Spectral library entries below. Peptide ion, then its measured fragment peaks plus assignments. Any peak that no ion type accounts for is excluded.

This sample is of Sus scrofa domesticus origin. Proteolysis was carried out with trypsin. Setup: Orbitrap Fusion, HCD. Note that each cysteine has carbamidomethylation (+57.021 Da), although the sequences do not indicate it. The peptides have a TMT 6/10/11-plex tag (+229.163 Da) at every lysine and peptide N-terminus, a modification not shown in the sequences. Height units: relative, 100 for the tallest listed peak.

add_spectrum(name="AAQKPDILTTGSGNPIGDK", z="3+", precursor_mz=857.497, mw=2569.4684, ms2=[
    (230.170, 75, "whole tag"),
    (273.212, 5, "a1"),
    (301.207, 12, "b1"),
    (372.244, 9, "b2"),
    (376.275, 58, "y1"),
    (383.193, 6, "int. PIGD"),
    (429.284, 11, "b4++"),
    (491.300, 7, "y2"),
    (500.304, 9, "b3"),
    (530.314, 5, "y3-H2O"),
    (535.324, 100, "b6++"),
    (548.324, 35, "y3"),
    (591.865, 18, "b7++"),
    (648.406, 17, "b8++"),
    (661.404, 7, "y4"),
    (689.922, 12, "b9-H2O++"),
    (698.932, 11, "b9++"),
    (740.449, 6, "y5-H2O"),
    (749.456, 6, "b10++"),
    (758.459, 37, "y5"),
    (777.964, 8, "b11++"),
    (907.015, 16, "b14++"),
    (907.515, 23, "b14++ isotope"),
    (929.528, 6, "y7"),
    (1016.555, 6, "y8"),
    (1073.582, 9, "y9"),
    (1174.632, 7, "y10")
])
P(correct): 99%

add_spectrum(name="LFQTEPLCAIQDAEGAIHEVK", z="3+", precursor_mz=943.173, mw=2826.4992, ms2=[
    (110.071, 22, "imm H"),
    (120.081, 12, "imm F"),
    (133.043, 10, "imm C(cam)"),
    (183.149, 9, "int. PL-CO"),
    (211.143, 7, "int. PL"),
    (230.170, 66, "whole tag"),
    (232.075, 6, "int. CA"),
    (244.093, 9, "int. QD"),
    (251.150, 5, "int. IH"),
    (267.108, 6, "int. HE"),
    (315.259, 12, "a1"),
    (343.254, 18, "b1"),
    (345.158, 5, "int. LCA"),
    (371.175, 12, "int. PLC"),
    (371.226, 30, "y4++"),
    (376.275, 59, "y1"),
    (442.211, 10, "int. PLCA"),
    (475.343, 39, "y2"),
    (490.322, 12, "b2"),
    (491.797, 7, "y7++"),
    (591.836, 9, "y9++"),
    (604.386, 45, "y3"),
    (618.380, 19, "b3"),
    (719.428, 14, "b4"),
    (741.444, 54, "y4"),
    (820.472, 11, "a5"),
    (848.469, 100, "b5"),
    (854.526, 12, "y5"),
    (982.584, 13, "y7"),
    (1058.603, 20, "b7"),
    (1111.625, 7, "y8"),
    (1182.661, 7, "y9"),
    (1218.634, 10, "b8"),
    (1289.668, 12, "b9"),
    (1297.691, 7, "y10"),
    (1402.750, 6, "b10")
])
P(correct): 99%

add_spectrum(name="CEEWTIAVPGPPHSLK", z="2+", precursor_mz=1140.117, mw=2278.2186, ms2=[
    (110.071, 4, "imm H"),
    (155.081, 4, "int. PG"),
    (230.169, 50, "whole tag"),
    (362.205, 7, "a1"),
    (376.275, 30, "y1"),
    (390.200, 16, "b1"),
    (486.245, 8, "int. PGPPH"),
    (489.359, 12, "y2"),
    (491.248, 9, "a2"),
    (519.243, 16, "b2"),
    (531.321, 5, "y8++"),
    (573.276, 5, "int. PGPPHS"),
    (576.391, 29, "y3"),
    (620.290, 10, "a3"),
    (648.285, 41, "b3"),
    (713.449, 11, "y4"),
    (806.368, 14, "a4"),
    (810.501, 17, "y5"),
    (834.364, 27, "b4"),
    (907.415, 5, "a5"),
    (907.553, 40, "y6"),
    (917.401, 13, "b5-H2O"),
    (935.411, 42, "b5"),
    (946.560, 3, "y7-H2O"),
    (964.573, 14, "y7"),
    (1020.497, 5, "a6"),
    (1030.486, 11, "b6-H2O"),
    (1043.619, 6, "y8-H2O"),
    (1048.494, 32, "b6"),
    (1061.628, 100, "y8"),
    (1091.541, 3, "a7"),
    (1119.531, 69, "b7"),
    (1131.599, 3, "parent-NH3++"),
    (1160.696, 9, "y9"),
    (1190.609, 3, "a8"),
    (1218.600, 31, "b8"),
    (1231.729, 5, "y10")
])
P(correct): 99%